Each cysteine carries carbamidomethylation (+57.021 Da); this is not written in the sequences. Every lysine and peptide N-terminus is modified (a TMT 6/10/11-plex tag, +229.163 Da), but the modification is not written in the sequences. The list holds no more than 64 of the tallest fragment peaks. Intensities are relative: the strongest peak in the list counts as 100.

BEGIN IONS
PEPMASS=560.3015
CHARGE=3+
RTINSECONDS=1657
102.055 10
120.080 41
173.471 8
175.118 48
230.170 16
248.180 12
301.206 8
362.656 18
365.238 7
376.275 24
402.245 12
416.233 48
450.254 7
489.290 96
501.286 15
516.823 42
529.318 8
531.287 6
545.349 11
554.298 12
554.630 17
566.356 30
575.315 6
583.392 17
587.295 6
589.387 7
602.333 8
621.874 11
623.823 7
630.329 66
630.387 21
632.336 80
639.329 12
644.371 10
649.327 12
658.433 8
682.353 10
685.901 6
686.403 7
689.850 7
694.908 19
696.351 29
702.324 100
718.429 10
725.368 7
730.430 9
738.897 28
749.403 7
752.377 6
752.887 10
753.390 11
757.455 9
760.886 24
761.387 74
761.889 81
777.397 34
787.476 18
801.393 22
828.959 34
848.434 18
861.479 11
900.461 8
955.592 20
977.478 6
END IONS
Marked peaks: none made
Proposed peptides: none found
Observed mass: 1677.883 Da

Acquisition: The sample is from Thermochaetoides thermophila. Sample conditions: strain: CGMCC 3.17990; material: mycelium; medium: CCM medium; time: 3 days growth; temperature: 30, 50 and 55 °C mixed in one TMT set; fraction: 9. The protease used was trypsin. Acquisition: HCD on Q Exactive Plus.